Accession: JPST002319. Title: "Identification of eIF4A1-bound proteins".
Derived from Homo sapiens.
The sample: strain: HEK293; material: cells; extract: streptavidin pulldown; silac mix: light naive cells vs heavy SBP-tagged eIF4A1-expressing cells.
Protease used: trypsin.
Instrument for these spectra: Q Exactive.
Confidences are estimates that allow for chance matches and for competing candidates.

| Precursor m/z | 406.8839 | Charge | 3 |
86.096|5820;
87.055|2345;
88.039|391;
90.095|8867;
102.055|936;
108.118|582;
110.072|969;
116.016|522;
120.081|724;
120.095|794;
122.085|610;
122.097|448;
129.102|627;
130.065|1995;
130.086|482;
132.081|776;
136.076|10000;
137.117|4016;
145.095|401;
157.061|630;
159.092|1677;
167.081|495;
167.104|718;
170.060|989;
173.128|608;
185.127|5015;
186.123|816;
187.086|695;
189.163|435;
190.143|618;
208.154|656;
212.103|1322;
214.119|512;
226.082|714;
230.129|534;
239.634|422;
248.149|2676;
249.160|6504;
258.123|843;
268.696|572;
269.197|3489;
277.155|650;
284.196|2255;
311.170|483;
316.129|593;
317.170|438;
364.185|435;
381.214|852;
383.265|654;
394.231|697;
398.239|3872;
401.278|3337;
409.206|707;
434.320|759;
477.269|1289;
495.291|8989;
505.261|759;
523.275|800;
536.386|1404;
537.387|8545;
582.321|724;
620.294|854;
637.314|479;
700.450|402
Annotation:
87.06,Imm-N
102.06,Imm-E
159.09,Imm-W
185.13,y1
190.14,b2-H2O
208.15,b2
239.63,y4-NH3^2
248.15,y4^2
284.20,y2
311.17,int(PNV)
381.21,y3-NH3
394.23,b3
398.24,y3
495.29,y4
505.26,b4-H2O
523.28,b4
582.32,y5
620.29,b5-NH3
637.31,b5
ID: K(+8.01)AWENSPNVR(+10.01)
Confidence in the match: very strong, 99%
Precursor mass error: +2.2 ppm
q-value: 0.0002
Source protein: Protein PRRC2C (PRRC2C, Q9Y520)
Observed mass: 1217.630 Da